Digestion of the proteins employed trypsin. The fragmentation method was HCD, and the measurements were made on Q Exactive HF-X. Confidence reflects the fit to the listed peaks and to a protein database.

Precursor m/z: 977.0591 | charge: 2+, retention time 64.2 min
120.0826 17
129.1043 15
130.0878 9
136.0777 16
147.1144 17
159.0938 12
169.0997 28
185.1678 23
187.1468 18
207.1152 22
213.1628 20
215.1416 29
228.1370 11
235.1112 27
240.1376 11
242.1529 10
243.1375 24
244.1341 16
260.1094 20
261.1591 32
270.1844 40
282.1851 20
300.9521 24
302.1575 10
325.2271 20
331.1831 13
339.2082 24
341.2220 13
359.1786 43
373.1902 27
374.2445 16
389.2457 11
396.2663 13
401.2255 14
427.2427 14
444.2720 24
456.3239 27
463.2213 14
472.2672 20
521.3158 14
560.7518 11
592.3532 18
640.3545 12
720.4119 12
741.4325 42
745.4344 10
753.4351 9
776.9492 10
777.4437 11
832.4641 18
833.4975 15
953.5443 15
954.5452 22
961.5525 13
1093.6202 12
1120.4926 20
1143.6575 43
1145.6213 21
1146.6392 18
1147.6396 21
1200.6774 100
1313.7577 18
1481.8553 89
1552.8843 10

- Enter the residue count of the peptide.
  19 residues long.

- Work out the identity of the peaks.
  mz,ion
147.1144,y(1)+
389.2457,y(3)+
745.4344,y(6)+
832.4641,y(7)+
1143.6575,y(10)+
1200.6774,y(11)+
1313.7577,y(12)+
1481.8553,y(14)+
741.4325,y(14)++
1552.8843,y(15)+
776.9492,y(15)++
213.1628,b(2)+
270.1844,b(3)+
401.2255,b(4)+
472.2672,b(5)+
640.3545,b(7)+
753.4351,b(8)+
129.1043,y(1)-H2O+
130.0878,y(1)-NH3+
185.1678,a(2)+
444.2720,a(5)+
240.1376,int(APA)
242.1529,int(AIG)
260.1094,int(GMA)
282.1851,int(PAI)
302.1575,int(IGM)
339.2082,int(PAIG)
159.0938,imm. W
777.4437,y(15)++ 13C

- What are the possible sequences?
  1. VIGMAPAIGPTLSGWILEK: almost certain

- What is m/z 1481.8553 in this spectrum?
  The peak at m/z 1481.8553 belongs to y(14)+, i.e. the last 14 residues (PAIGPTLSGWILEK), charge 1+.